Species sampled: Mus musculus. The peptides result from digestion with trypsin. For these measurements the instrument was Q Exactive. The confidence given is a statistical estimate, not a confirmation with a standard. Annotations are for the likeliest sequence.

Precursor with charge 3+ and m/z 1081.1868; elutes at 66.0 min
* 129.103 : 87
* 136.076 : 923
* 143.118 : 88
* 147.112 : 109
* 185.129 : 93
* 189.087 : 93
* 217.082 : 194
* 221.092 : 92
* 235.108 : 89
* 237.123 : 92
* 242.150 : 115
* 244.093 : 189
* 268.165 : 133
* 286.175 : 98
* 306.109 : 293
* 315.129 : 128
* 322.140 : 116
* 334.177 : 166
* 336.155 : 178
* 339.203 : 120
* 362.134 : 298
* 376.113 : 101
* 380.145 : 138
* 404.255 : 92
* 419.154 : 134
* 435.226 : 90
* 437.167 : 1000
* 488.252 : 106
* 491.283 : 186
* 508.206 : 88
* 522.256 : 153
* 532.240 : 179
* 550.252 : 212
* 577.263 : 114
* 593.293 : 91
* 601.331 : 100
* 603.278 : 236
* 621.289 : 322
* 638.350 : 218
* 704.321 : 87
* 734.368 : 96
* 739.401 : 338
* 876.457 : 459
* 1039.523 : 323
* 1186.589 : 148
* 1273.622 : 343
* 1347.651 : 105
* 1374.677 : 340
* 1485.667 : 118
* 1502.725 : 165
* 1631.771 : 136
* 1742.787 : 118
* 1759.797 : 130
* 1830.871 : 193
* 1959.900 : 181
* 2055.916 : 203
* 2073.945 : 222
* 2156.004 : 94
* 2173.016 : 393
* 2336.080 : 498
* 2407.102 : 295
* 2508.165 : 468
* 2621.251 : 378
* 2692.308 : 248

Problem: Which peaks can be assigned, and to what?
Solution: 147.11 -> y1, 404.26 -> y4, 491.28 -> y5, 638.35 -> y6, 739.40 -> y7, 876.46 -> y8, 1039.52 -> y9, 1186.59 -> y10, 1273.62 -> y11, 1374.68 -> y12, 1502.73 -> y13, 1631.77 -> y14, 1830.87 -> y16, 1959.90 -> y17, 2073.95 -> y18, 2173.02 -> y19, 2336.08 -> y20, 2407.10 -> y21, 2508.17 -> y22, 2621.25 -> y23, 2692.31 -> y24, 217.08 -> b2, 380.15 -> b3, 437.17 -> b4, 550.25 -> b5, 621.29 -> b6, 734.37 -> b7, 129.10 -> y1-H2O, 1742.79 -> y15-NH3, 2156.00 -> y19-NH3, 362.13 -> b3-H2O, 419.15 -> b4-H2O, 532.24 -> b5-H2O, 603.28 -> b6-H2O, 189.09 -> a2, 522.26 -> a5, 593.29 -> a6, 185.13 -> int. IA, 221.09 -> int. YG, 235.11 -> int. AY, 242.15 -> int. GIA, 244.09 -> int. NE, 268.17 -> int. ALT-H2O, 286.18 -> int. ALT, 315.13 -> int. NEA, 322.14 -> int. TYG, 334.18 -> int. YGI, 336.16 -> int. TAY, 435.23 -> int. TYGI, 136.08 -> Y immonium

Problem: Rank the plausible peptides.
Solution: DTYGIALTAYVNEAQEQTSFYHTFSSAVK
Posterior probability: 0.99

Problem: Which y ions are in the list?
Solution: y1, y4, y5, y6, y7, y8, y9, y10, y11, y12, y13, y14, y16, y17, y18, y19, y20, y21, y22, y23 and y24.